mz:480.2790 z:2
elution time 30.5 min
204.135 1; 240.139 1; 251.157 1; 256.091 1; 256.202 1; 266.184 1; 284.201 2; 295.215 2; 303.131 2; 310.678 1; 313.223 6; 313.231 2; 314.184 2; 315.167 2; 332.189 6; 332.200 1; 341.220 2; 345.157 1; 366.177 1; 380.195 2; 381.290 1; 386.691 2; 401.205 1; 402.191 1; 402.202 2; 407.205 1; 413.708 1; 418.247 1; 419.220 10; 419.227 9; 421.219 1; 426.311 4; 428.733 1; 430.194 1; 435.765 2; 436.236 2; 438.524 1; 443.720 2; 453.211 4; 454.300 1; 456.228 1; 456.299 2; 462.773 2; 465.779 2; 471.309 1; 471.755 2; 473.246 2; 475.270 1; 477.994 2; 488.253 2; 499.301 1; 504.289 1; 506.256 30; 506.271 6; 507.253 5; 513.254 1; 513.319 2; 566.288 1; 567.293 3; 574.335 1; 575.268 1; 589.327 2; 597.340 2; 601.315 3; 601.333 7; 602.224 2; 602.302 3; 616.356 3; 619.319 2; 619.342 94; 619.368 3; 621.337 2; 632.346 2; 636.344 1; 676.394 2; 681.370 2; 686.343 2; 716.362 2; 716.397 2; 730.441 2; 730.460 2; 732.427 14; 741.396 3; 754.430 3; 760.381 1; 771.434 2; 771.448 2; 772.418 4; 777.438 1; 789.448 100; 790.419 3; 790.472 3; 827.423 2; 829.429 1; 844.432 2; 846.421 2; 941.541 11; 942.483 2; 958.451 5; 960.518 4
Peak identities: y8+ (789.448), y6+ (619.342), y5+ (506.256), y7+ (732.427), y4+ (419.227), y6-H2O+ (601.333), y3+ (332.189), a4+ (313.223), a5+ (426.311), y8-NH3+ (772.418), y4-NH3+ (402.202), b4+ (341.220), internal SSQ (303.131), y3-NH3+ (315.167), y5-H2O+ (488.253), y8-H2O+ (771.434), y3-H2O+ (314.184), y2+ (204.135), b5+ (454.300)
Possible identities:
  GIGILSSQGK (prob. 99%)
Molecular formula: C41H74N12O14 | Theoretical neutral mass: 958.5447 Da | Precursor error: -1.4 ppm | Matched intensity: 62% | Order taken from the database: G1-I2, G9-K10

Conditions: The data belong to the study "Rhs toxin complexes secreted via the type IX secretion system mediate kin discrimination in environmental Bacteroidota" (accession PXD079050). The sample was sourced from Chryseobacterium nematophagum. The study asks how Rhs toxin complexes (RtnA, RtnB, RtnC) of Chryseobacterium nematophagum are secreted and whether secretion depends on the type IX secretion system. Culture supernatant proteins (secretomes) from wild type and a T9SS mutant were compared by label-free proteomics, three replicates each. The sample: material: culture supernatant (secreted proteins); time: overnight culture; extract: TCA precipitation. Cleaved with trypsin. Instrument of acquisition: timsTOF HT.